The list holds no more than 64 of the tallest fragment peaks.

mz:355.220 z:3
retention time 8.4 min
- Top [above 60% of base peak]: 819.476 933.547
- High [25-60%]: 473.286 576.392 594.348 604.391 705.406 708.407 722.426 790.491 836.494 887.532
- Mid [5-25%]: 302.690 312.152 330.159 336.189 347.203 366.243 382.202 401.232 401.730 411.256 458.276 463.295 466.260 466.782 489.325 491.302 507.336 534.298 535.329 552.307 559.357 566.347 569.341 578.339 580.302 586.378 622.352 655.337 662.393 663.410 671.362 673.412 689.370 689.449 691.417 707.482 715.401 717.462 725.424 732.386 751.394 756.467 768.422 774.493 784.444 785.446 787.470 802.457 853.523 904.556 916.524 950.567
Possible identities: {"IPKKHISQI": 0.98}
Modified residues: none
Formula: C49H86N14O12
Calculated mass: 1062.6550 Da
Organism: Homo sapiens
Order taken from the database: K4-H5, S7-Q8
Annotation: b(5)²⁺ = 302.690, y(3)-NH3 = 330.159, y(3) = 347.203, b(8)-NH3²⁺ = 458.276, b(8)²⁺ = 466.782, int. PKKH = 491.302, int. KKHI = 507.336, a(5) = 576.392, y(5)-NH3 = 580.302, b(5)-H2O = 586.378, b(5) = 604.391, int. PKKHIS = 691.417, y(6)-NH3 = 708.407, b(6) = 717.462, y(6) = 725.424, b(7)-NH3 = 787.470, y(7)-NH3 = 836.494, y(7) = 853.523, y(8)-NH3 = 933.547, y(8) = 950.567

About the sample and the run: The biological material was derived from Homo sapiens. Conditions of this sample: material: pleural effusion cells; clinical group: epithelioid malignant pleural mesothelioma; extract: HLA class I peptides (W6/32 immunoprecipitation). Digestion protocol: none (no protease). MS/MS acquired on Bruker Daltonics timsTOF series.